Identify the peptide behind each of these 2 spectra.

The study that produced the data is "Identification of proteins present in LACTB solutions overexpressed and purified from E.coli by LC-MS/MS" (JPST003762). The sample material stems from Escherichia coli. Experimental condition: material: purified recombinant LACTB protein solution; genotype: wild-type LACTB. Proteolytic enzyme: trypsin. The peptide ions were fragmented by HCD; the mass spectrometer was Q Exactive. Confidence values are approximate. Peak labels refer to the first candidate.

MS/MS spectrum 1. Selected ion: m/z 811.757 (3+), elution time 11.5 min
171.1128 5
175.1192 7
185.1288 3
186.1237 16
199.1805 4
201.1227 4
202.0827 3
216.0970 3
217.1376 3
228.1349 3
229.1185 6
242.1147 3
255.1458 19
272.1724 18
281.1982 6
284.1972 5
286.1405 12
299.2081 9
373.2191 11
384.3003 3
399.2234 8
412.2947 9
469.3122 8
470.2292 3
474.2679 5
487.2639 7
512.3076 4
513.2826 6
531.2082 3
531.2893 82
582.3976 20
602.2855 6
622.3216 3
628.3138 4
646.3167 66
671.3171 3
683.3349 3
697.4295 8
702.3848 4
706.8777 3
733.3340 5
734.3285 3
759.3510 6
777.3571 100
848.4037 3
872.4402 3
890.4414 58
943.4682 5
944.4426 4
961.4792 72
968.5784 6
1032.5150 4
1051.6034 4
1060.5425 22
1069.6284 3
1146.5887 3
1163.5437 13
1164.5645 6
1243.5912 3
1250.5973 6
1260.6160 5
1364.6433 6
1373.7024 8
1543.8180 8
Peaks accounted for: y1 175.1192 | y2 272.1724 | y3 373.2191 | y4 474.2679 | y5 531.2893 | y6 646.3167 | y7 777.3571 | y8 890.4414 | y9 961.4792 | y10 1060.5425 | y12 1250.5973 | y13 1364.6433 | b2 186.1237 | b3 299.2081 | b4 412.2947 | b5 469.3122 | b6 582.3976 | b7 697.4295 | b10 968.5784 | b11 1069.6284 | b14 1373.7024 | b16 1543.8180 | y2-17 255.1458 | y5-18 513.2826 | y7-18 759.3510 | y9-18 943.4682 | b3-18 281.1982 | a4 384.3003 | int IG 171.1128 | int AI 185.1288 | int ID-28 201.1227 | int NS 202.0827 | int TN 216.0970 | int ID 229.1185 | int IIG 284.1972 | int GID 286.1405 | int IGID 399.2234
Top hit: GKIIGIDLGTTNSCVAIMDGTTPR, 0.99
Elemental formula: C102H177N29O35S2

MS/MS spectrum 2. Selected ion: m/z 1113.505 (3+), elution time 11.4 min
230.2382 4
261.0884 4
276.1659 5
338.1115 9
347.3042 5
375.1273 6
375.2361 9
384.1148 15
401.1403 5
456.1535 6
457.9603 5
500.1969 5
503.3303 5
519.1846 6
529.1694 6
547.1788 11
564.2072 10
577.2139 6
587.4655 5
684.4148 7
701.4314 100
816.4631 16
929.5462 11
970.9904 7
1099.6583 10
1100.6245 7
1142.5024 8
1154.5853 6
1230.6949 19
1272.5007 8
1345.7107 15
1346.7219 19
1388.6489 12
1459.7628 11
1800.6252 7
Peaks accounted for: y2 276.1659 | y3 375.2361 | y4 503.3303 | y6 701.4314 | y7 816.4631 | y8 929.5462 | y10 1099.6583 | y11 1230.6949 | y12 1345.7107 | b5 401.1403 | b6 564.2072 | y6-17 684.4148 | b5-17 384.1148 | b6-17 547.1788 | y12+i 1346.7219
Top hit: GGDGNYGYNAATEEYGNM(ox)IDMGILDPTKVTR, 0.90
Elemental formula: C141H216N38O52S2